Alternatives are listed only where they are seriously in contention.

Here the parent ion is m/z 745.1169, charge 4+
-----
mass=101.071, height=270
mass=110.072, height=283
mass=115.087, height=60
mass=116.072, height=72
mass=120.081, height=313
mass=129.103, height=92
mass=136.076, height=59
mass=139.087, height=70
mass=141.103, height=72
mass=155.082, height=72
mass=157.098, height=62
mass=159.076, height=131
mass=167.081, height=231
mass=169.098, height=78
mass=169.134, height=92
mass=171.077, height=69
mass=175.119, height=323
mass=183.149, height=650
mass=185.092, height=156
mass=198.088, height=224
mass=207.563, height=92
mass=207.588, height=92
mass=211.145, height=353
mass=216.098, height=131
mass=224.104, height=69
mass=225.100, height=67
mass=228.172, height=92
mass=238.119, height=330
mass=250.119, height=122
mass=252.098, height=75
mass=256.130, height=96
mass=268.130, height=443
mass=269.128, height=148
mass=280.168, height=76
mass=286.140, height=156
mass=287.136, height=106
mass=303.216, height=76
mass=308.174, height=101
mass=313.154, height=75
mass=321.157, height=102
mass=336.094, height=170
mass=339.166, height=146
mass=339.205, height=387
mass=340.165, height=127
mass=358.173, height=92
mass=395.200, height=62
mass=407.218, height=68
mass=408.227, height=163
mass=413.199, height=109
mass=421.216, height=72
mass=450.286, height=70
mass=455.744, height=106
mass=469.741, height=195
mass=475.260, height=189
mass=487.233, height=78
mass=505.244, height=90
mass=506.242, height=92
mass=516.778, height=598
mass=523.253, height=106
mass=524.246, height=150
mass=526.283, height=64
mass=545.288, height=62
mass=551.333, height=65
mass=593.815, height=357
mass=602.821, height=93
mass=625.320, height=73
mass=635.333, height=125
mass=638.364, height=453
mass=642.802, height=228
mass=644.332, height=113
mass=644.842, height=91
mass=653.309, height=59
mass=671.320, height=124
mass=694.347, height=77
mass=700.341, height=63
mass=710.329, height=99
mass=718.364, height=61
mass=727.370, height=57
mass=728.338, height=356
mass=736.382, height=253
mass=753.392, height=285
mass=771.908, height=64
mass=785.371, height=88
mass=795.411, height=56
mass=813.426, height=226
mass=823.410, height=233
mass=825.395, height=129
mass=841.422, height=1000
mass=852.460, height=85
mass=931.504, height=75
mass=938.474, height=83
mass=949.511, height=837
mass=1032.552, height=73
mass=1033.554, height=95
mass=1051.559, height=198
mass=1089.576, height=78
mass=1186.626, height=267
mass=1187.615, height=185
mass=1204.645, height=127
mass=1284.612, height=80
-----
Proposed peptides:
1. LGHSEFGLPIQSAAPSTPGT[+79.9663]PVDSTFKR - firm, 99%
Theoretical neutral mass: 2976.4383 Da | Error: +0.1 ppm | Explained intensity: 78% | Backbone bonds with an ion: 18 of 27 | Observed mass: 2976.438 Da | Stretches of unproven order: L1-H3, Q11-A14, P15-T17, P18-T20
Peaks accounted for: 101.071 immonium Q, 110.072 immonium H, 120.081 immonium F, 141.103 internal AP-CO, 155.082 internal PG, 157.098 internal PS-CO, 159.076 internal SA, 167.081 internal PS-H2O, 169.098 internal AP, 175.119 y1, 183.149 internal LP-CO, 185.092 internal PS, 198.088 internal QS-H2O, 211.145 internal LP, 216.098 internal QS, 225.100 internal HS, 238.119 internal APS-H2O, 256.130 internal APS, 268.130 internal PST-H2O, 286.140 internal PST, 287.136 internal QSA, 303.216 y2, 308.174 b3, 336.094 internal PGT[+79.9663], 339.205 internal PIQ, 358.173 internal QSAA, 395.200 b4, 421.216 b8++, 450.286 y3, 469.741 b9++, 475.260 y8++, 506.242 b5-H2O, 516.778 y9-H3PO4++, 524.246 b5, 526.283 b10++, 545.288 y10-H3PO4++, 551.333 y4, 593.815 y11-H3PO4++, 625.320 b12-NH3++, 638.364 y5, 642.802 y11++, 653.309 b6-H2O, 671.320 b6, 700.341 a7, 710.329 b7-H2O, 728.338 b7, 736.382 y14-H3PO4++, 753.392 y6, 771.908 y15-H3PO4++, 785.371 y14++, 813.426 a8, 823.410 b8-H2O, 841.422 b8, 852.460 y7, 931.504 y8-H2O, 938.474 b9, 949.511 y8, 1032.552 y9-H3PO4, 1033.554 b10-H2O, 1051.559 b10, 1089.576 y10-H3PO4, 1186.626 y11-H3PO4, 1284.612 y11

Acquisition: Species sampled: Neurospora crassa. The sample: strain: FGSC 2489; genotype: wild type; medium: Vogel's salts, pre-grown on 2% sucrose; treatment: cellobiose; dose: 0.5%; time: 2 minute; extract: IMAC phosphopeptide enrichment. Enzyme: trypsin. For these measurements the instrument was Q Exactive.